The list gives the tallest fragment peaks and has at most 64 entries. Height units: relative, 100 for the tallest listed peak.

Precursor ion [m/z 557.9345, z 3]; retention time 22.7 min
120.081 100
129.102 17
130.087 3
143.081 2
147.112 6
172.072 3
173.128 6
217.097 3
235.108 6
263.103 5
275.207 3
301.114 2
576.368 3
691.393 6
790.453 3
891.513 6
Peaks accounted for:
147.11 y1 +K
275.21 y2 +K
576.37 y5 +STI
691.39 y6 +D
790.45 y7 +V
891.51 y8 +T
263.10 b2 +FD
129.10 y1-H2O
130.09 y1-NH3
235.11 a2
172.07 internal NG
301.11 internal NGE
120.08 imm. F
Best match: FDNGESMTVDSTIKK [confident, 99%]
Mods: none | Chemical formula: C70H114N18O27S | Precursor mass error: -0.3 ppm | Matched intensity: 94% | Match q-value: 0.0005 | Protein: Venom protein (A0A646QF75) | Location: 70-84 | Precursor neutral mass: 1670.782 Da | Residues the ladder does not order: F1-D2, N3-M7, S11-I13

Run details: The sample: organism: Hemiscolopendra marginata; material: whole venom; extract: tryptic digest with spiked E. coli protein standards. For digestion, trypsin was used. The measurements were made on Q Exactive HF.